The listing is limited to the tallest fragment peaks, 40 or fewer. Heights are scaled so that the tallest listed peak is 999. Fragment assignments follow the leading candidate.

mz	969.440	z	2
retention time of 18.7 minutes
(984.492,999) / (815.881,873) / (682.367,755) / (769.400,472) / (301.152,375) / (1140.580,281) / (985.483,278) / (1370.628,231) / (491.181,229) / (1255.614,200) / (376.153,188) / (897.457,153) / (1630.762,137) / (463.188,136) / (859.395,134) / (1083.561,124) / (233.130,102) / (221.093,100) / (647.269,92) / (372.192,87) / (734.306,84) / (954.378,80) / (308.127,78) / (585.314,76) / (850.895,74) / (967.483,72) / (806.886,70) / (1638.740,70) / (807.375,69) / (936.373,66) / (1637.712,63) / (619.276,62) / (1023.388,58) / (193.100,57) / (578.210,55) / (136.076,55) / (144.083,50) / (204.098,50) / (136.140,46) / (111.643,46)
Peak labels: y2+ +GQ = 204.098; y3+ +P = 301.152; y4+ +A = 372.192; y6+ +GR = 585.314; y7+ +P = 682.367; y8+ +S = 769.400; y9+ +Q = 897.457; y10+ +S = 984.492; y11+ +V = 1083.561; y12+ +G = 1140.580; y13+ +D = 1255.614; y14+ +D = 1370.628; y16+ +PY = 1630.762; y16++ = 815.881; y17++ +S = 859.395; b2+ +GY = 221.093; b3+ +S = 308.127; b9+ = 954.378; b16+ = 1637.712; y16-NH3++ = 807.375; b9-H2O+ = 936.373; a2+ = 193.100; internal PYD = 376.153; internal SPYD = 463.188; internal PYDD = 491.181; internal PYDDGV = 647.269; Imm-Y = 136.076
Likeliest peptide: GYSPYDDGVSQSPGRAPGQ (firm, 99%)
Modified residues: none; Chemical formula: C82H120N24O31; Calculated mass: 1936.8551 Da

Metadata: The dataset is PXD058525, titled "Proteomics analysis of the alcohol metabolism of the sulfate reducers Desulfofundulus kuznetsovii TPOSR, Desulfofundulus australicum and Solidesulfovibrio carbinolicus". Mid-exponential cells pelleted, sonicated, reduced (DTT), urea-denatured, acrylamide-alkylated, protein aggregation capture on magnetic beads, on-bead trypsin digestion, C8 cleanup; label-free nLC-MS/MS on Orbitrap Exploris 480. The sample: material: cells; genotype: wild type; treatment: electron donor: ethanol; dose: 20 mM; medium: sulfate basal medium with cobalt and vitamin B12; time: mid-exponential phase. Digest: trypsin. Acquisition details: instrument Orbitrap Exploris 480, fragmentation HCD.